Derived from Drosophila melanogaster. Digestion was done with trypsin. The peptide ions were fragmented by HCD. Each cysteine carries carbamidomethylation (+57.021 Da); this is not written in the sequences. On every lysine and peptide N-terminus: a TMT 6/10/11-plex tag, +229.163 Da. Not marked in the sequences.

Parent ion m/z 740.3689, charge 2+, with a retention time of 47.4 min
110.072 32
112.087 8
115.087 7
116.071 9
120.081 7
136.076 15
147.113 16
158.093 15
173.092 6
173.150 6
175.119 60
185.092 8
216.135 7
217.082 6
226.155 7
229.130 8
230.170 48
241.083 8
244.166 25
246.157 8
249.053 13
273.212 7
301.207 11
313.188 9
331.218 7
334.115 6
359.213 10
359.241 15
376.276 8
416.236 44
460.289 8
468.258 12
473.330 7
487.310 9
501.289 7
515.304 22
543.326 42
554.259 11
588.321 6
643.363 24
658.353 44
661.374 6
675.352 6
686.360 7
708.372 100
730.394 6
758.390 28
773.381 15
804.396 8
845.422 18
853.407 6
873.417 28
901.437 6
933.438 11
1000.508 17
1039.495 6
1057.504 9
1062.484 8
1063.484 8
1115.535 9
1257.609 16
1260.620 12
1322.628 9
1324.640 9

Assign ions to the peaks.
{"112.087": "immonium R-NH3", "158.093": "y(1)-NH3", "175.119": "y(1)", "229.130": "y(2)-NH3", "230.170": "tag ion", "246.157": "y(2)", "273.212": "a(1)", "301.207": "b(1)", "359.241": "y(3)", "416.236": "b(2)", "460.289": "y(4)", "487.310": "a(3)", "515.304": "b(3)", "543.326": "y(5)-CH4SO", "643.363": "b(4)", "658.353": "y(6)-CH4SO", "708.372": "parent-CH4SO 2+", "730.394": "a(5)", "758.390": "b(5)", "773.381": "y(7)-CH4SO", "845.422": "a(6)", "873.417": "b(6)", "901.437": "y(8)-CH4SO", "1000.508": "y(9)-CH4SO", "1057.504": "b(8)-CH4SO", "1115.535": "y(10)-CH4SO"}

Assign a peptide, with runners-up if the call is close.
ADVQDDM(ox)TIAR (0.99)